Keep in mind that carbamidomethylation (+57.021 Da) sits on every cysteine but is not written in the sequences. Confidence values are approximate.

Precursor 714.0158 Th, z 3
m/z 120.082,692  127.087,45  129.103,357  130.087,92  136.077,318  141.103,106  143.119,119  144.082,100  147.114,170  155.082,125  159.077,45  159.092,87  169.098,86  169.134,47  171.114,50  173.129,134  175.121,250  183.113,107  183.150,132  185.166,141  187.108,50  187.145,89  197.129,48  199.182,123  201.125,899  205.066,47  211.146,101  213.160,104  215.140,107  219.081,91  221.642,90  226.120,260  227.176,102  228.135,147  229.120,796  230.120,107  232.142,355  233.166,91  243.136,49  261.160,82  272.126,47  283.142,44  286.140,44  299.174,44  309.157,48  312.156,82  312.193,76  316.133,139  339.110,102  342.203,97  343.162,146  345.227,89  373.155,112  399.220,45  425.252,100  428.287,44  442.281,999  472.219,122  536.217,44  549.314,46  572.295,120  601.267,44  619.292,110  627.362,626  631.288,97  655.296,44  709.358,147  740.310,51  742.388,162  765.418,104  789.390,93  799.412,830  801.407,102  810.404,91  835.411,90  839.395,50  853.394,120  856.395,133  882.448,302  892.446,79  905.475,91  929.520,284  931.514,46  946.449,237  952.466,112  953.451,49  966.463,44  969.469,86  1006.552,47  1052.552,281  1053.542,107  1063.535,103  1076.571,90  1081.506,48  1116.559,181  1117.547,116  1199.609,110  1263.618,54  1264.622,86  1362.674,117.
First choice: DLIGPAM[Oxidation]YFGLM[Oxidation]GDGQPIGR (confident, 99%)
Share of listed intensity explained: 61%; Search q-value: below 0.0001; Protein: UDP-arabinopyranose mutase 2 (RGP2, Q9LFW1); Location: 224-243; Species: Arabidopsis thaliana; Order not shown by the fragments: D1-L2, P5-Y8, G15-Q16
Explained peaks: 120.082 -> Imm-F, 127.087 -> int(GP-CO), 136.077 -> Imm-Y, 141.103 -> int(PA-CO), 143.119 -> int(IG-CO), 155.082 -> int(GP), 169.098 -> int(PA), 171.114 -> int(IG), 175.121 -> y(1), 183.150 -> int(PI-CO), 199.182 -> int(LI-CO), 201.125 -> a(2), 205.066 -> int(M[Oxidation]G), 211.146 -> int(PI), 219.081 -> int(AM[Oxidation]), 221.642 -> y(4)^2, 226.120 -> int(QP), 227.176 -> int(LI), 229.120 -> b(2), 232.142 -> y(2), 283.142 -> int(GQP), 316.133 -> int(PAM[Oxidation]), 342.203 -> b(3), 345.227 -> y(3), 373.155 -> int(GPAM[Oxidation]), 399.220 -> b(4), 425.252 -> y(4)-NH3, 442.281 -> y(4), 549.314 -> b(6)-H2O, 627.362 -> y(6), 742.388 -> y(7), 799.412 -> y(8), 882.448 -> y(9)-CH4SO, 946.449 -> y(9), 1052.552 -> y(11)-CH4SO, 1081.506 -> b(10), 1116.559 -> y(11), 1263.618 -> y(12)

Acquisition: Sample from Arabidopsis thaliana. The protease here was trypsin. Note that the instrument was Q Exactive.